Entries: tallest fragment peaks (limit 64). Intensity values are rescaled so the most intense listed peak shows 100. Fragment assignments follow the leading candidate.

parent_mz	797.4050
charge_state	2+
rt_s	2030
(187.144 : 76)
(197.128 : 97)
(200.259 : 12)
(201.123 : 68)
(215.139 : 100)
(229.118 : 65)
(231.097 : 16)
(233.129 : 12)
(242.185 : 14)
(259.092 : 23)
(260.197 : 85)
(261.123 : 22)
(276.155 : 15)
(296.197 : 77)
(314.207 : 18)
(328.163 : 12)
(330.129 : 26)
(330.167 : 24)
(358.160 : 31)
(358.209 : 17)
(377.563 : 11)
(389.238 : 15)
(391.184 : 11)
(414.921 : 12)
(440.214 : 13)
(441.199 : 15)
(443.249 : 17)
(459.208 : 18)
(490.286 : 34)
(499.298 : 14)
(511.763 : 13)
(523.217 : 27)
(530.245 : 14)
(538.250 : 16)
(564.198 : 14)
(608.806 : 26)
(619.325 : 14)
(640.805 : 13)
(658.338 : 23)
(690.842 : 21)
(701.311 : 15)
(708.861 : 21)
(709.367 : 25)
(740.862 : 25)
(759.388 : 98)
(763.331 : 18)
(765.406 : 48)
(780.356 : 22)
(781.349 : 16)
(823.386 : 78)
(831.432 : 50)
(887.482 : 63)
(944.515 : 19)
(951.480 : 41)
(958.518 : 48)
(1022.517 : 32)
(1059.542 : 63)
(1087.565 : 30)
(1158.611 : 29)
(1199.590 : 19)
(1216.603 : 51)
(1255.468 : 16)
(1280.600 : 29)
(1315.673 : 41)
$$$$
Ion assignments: 187.144 = a2, 197.128 = b2-18, 215.139 = b2, 242.185 = y2-18, 260.197 = y2, 296.197 = b3-18, 314.207 = b3, 330.129 = internal-EEA, 330.167 = internal-TVE, 358.160 = internal-VEE, 389.238 = y3, 443.249 = b4, 459.208 = internal-TVEE, 490.286 = y4, 511.763 = y9^2+, 608.806 = y11-64^2+, 619.325 = y5, 640.805 = y11^2+, 708.861 = y13-64^2+, 709.367 = y13-64^2+ isotope, 740.862 = y13^2+, 759.388 = y7-64, 765.406 = p-64^2+, 823.386 = y7, 887.482 = y8-64, 951.480 = y8, 958.518 = y9-64, 1022.517 = y9, 1087.565 = y10-64, 1216.603 = y11-64, 1280.600 = y11, 1315.673 = y12-64
Call: ITVEEAKGM[+15.9949]ETELK (near certain)
Precursor error: -0.8 ppm
Intensity explained: 65%
Backbone bonds with an ion: 11 of 13
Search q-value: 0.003
Protein match: Chaperonin GroEL (groEL, Q8KF02)
Location: 175-188
Organism: Chlorobaculum tepidum
Measured neutral mass: 1592.795 Da
Peptide ends: one end was not made by the enzyme
Order not fixed by the main ion series: G8-M9, L13-K14

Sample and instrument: Sample source (organism): Chlorobaculum tepidum TLS. Experimental condition: material: extracellular sulfur globules; time: 20 hours post incubation. Proteins were proteolysed with trypsin. Fragmentation = HCD.